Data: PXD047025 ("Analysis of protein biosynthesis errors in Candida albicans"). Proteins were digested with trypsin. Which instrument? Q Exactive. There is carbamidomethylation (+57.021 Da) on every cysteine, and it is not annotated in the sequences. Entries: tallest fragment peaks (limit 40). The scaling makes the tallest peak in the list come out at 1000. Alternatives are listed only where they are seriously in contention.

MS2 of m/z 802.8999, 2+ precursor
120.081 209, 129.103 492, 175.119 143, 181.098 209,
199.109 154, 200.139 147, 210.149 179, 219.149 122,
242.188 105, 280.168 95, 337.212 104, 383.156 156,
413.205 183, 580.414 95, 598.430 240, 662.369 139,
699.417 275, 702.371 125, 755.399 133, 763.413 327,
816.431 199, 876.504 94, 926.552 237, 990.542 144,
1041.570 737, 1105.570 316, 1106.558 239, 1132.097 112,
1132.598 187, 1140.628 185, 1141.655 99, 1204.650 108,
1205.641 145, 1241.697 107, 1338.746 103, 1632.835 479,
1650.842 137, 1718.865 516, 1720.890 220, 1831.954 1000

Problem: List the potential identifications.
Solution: SDPTVDNLTNLIM[+15.9949]R - confident

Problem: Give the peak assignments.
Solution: 175.119 [y1], 662.369 [y5], 763.413 [y6], 876.504 [y7], 990.542 [y8], 1105.570 [y9], 1204.650 [y10], 699.417 [y6-CH4SO], 1041.570 [y9-CH4SO], 1241.697 [y11-CH4SO], 1338.746 [y12-CH4SO], 383.156 [b4-H2O]

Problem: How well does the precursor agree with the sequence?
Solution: m/z (calc) = 802.9011; error = -1.4 ppm.